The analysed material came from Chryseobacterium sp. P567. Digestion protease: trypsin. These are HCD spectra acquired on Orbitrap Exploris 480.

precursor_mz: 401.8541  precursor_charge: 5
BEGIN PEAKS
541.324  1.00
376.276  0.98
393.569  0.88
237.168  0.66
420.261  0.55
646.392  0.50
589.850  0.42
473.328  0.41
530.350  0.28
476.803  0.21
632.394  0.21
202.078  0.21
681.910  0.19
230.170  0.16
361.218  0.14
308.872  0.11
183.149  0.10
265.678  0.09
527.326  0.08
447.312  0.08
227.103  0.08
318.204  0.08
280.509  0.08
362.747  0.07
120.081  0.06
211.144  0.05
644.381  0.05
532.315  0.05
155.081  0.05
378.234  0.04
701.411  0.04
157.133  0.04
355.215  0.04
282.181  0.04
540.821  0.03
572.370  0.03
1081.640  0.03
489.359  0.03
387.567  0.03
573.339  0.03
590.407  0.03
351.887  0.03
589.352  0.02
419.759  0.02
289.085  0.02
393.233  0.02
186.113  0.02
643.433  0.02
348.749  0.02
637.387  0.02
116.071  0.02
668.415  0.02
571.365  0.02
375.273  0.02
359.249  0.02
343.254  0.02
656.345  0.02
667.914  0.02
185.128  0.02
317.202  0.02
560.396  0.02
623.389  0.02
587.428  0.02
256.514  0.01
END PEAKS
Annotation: 155.081 is internal GP, 157.133 is internal LA-CO, 183.149 is internal PL-CO, 185.128 is internal LA, 211.144 is internal PL, 227.103 is internal EP, 230.170 is tag ion, 237.168 is y2++, 265.678 is y3++, 280.509 is b3+++, 282.181 is internal PLA, 318.204 is b4+++, 359.249 is y1-NH3+, 361.218 is b5+++, 362.747 is b2++, 376.276 is y1+, 393.569 is b6+++, 420.261 is b3++, 473.328 is y2+, 476.803 is b4++, 527.326 is y8++, 530.350 is y3+, 532.315 is b5-H2O++, 541.324 is b5++, 587.428 is b1+, 589.850 is b6++, 637.387 is b7-H2O++, 643.433 is y4+, 646.392 is b7++, 681.910 is b8++, 1081.640 is b5+
Putative IDs:
#1 (tmt)-K(tmt)HDLEPLALGPK(tmt) - very high, 99%
Precursor mass error: +0.0 ppm
Explained intensity: 84%
From protein: Histidine ammonia-lyase (hutH, A0A411DPB9)
Residues: 175-186
Residues the ladder does not order: none